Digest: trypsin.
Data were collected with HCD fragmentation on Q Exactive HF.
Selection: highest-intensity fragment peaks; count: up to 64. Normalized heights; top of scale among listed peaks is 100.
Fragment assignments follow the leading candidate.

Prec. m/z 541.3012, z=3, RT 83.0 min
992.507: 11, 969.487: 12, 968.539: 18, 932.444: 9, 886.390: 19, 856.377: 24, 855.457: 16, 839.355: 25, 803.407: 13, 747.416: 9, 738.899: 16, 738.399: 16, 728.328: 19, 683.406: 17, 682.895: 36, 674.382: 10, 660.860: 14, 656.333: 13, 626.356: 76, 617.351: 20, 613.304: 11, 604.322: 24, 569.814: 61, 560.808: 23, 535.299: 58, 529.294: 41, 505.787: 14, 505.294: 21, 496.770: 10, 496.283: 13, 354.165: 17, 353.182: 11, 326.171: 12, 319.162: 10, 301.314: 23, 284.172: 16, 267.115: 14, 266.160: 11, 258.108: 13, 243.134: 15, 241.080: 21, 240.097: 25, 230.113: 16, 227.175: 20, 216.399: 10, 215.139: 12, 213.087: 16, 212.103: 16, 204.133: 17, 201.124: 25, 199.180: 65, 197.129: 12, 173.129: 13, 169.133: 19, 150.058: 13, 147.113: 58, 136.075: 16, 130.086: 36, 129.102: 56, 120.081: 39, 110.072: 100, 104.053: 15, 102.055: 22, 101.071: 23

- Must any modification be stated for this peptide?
  No reportable modification.

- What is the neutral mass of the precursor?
  1620.882 Da, i.e. (m/z − 1.00728) × 3.

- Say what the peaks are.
  147.113 y_1 +K
284.172 y_2 +H
505.294 y_8 2+
569.814 y_9 2+ +E
626.356 y_10 2+ +L
682.895 y_11 2+ +I
747.416 y_12 2+ +E
258.108 b_2 +QE
738.399 b_12 2+
129.102 y_1-H2O
130.086 y_1-NH3
266.160 y_2-H2O
496.283 y_8-H2O 2+
560.808 y_9-H2O 2+
617.351 y_10-H2O 2+
674.382 y_11-NH3 2+
738.899 y_12-NH3 2+
240.097 b_2-H2O
241.080 b_2-NH3
353.182 b_3-H2O
354.165 b_3-NH3
604.322 b_10-H2O 2+
660.860 b_11-H2O 2+
101.071 a_1
230.113 a_2
535.299 parent-H2O 3+
199.180 IL-CO internal
215.139 EI-CO internal
227.175 IL internal
243.134 EI internal
102.055 E immonium
110.072 H immonium

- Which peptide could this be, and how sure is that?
  QEILEEVVRELHK
Confidence in the match: firm

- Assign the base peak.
  For m/z 110.072, the assignment is H immonium: the immonium ion of histidine.